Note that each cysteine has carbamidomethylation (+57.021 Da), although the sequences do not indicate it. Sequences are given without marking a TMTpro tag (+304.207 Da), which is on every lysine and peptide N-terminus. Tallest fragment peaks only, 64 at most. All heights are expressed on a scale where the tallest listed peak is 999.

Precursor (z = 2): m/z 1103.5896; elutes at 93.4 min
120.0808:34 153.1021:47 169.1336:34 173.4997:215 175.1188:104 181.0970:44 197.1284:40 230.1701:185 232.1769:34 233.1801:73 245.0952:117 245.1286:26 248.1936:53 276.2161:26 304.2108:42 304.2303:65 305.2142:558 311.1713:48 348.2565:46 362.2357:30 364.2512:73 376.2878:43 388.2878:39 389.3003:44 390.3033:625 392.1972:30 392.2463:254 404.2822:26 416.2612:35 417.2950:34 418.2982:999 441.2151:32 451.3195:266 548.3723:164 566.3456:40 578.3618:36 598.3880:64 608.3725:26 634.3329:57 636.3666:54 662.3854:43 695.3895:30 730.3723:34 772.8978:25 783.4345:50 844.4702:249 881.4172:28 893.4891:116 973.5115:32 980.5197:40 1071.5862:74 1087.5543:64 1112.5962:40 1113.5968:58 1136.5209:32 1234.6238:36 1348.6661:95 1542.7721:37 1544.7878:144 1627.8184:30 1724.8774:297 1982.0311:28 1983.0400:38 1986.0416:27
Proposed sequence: IPM(+15.99)PVNFNEPLSMLQR - 0.99
Mods: oxidation on M3 | Chemical formula: C92[13C]7H161N23[15N]2O27S2 | Precursor error: +1.6 ppm | Neutral mass: 2205.165 Da
Annotation: 418.2982 -> b1, 390.3033 -> a1, 305.2142 -> tag ion, 1724.8774 -> y15-CH4SO, 844.4702 -> y7, 1544.7878 -> y13, 175.1188 -> y1, 1348.6661 -> y11, 1071.5862 -> parent-CH4SO++, 598.3880 -> b3-CH4SO, 1087.5543 -> y9, 634.3329 -> y5, 311.1713 -> int PVN, 662.3854 -> b3, 1234.6238 -> y10, 416.2612 -> y3, 120.0808 -> imm(F), 973.5115 -> y8, 441.2151 -> int PM(+15.99)PV, 1627.8184 -> y14-CH4SO, 772.8978 -> y13++

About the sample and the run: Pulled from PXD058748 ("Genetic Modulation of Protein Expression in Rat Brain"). The sample material stems from Rattus norvegicus. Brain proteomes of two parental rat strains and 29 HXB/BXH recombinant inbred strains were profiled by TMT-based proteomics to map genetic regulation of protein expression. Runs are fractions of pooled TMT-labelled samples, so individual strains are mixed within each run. The sample: material: whole brain. The protein sample was treated with trypsin for digestion. For these measurements the instrument was Orbitrap Fusion and fragmentation was done by HCD.